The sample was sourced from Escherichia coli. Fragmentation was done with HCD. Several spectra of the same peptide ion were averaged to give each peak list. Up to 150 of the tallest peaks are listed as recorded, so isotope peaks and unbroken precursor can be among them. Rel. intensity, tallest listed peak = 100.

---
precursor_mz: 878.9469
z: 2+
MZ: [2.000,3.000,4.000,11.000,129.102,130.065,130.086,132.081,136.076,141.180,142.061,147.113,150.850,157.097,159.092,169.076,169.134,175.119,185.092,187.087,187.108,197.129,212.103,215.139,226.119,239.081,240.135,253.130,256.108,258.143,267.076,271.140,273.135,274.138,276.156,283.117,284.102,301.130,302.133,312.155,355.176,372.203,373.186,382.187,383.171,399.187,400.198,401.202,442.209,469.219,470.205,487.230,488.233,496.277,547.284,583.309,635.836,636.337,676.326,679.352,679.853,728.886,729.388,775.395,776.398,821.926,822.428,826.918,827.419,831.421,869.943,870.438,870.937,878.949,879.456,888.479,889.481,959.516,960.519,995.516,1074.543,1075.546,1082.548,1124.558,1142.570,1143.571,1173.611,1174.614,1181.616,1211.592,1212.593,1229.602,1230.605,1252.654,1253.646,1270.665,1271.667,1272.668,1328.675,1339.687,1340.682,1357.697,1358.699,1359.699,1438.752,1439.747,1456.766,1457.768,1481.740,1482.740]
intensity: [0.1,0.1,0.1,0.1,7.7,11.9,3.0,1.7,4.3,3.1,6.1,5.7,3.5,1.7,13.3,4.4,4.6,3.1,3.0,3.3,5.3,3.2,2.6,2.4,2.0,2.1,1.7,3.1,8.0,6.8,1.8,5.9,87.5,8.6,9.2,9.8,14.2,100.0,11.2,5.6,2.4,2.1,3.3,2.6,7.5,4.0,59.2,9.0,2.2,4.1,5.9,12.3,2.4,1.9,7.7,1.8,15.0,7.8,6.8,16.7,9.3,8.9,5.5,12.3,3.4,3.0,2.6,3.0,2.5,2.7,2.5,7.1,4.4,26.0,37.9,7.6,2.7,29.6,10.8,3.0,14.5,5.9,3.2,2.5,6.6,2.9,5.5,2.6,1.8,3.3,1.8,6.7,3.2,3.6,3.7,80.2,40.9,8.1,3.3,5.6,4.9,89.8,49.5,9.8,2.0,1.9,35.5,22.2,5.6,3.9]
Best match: NWVSPVDAIVERDEK
Confidence: 99%
Monoisotopic mass: 1755.8792 Da
Matched intensity: 90%
Cleavages seen: 13 of 14
Ions assigned: b2+ at 301.130 | y12+ at 1357.697 | a2+ at 273.135 | y11+ at 1270.665 | b3+ at 400.198 | y12+ isotope at 1358.699 | y11+ isotope at 1271.667 | p++ isotope at 879.456 | y13+ at 1456.766 | y8+ at 959.516 | p++ at 878.949 | y13+ isotope at 1457.768 | y12++ at 679.352 | y11++ at 635.836 | y9+ at 1074.543 | b2-NH3+ at 284.102 | immonium W at 159.092 | y6+ at 775.395 | b4+ at 487.230 | b2+ isotope at 302.133 | y8+ isotope at 960.519 | y12+ 2nd isotope at 1359.699 | b2-H2O+ at 283.117 | y12++ isotope at 679.853 | y2+ at 276.156 | b3+ isotope at 401.202 | y13++ at 728.886 | a2+ isotope at 274.138 | y11+ 2nd isotope at 1272.668 | y11++ isotope at 636.337 | y4+ at 547.284 | y1-H2O+ at 129.102 | y7+ at 888.479 | b3-NH3+ at 383.171 | p-NH3++ at 870.438 | y2-H2O+ at 258.143 | y5+ at 676.326 | b4-NH3+ at 470.205 | y9+ isotope at 1075.546 | y1+ at 147.113 | internal PVD at 312.155 | b13+ at 1481.740 | y12-H2O+ at 1339.687 | y10+ at 1173.611 | y13++ isotope at 729.388 | internal VS at 187.108 | y12-H2O+ isotope at 1340.682 | internal PV-CO at 169.134 | p-NH3++ isotope at 870.937 | b4-H2O+ at 469.219 | internal SPVD at 399.187 | b13+ isotope at 1482.740 | y11-NH3+ at 1253.646 | y11-H2O+ at 1252.654 | y6+ isotope at 776.398 | internal WVS at 373.186 | internal PV at 197.129 | y14++ at 821.926 | y1-NH3+ at 130.086 | internal SP at 185.092 | y7+ isotope at 889.481 | y14++ isotope at 822.428 | b3-H2O+ at 382.187 | y10+ isotope at 1174.614 | p-H2O++ at 869.943 | b4+ isotope at 488.233 | internal WVS-H2O at 355.176 | a3+ at 372.203 | y13-H2O+ at 1438.752 | internal PVDAI at 496.277 | y13-H2O+ isotope at 1439.747 | internal SP-CO at 157.097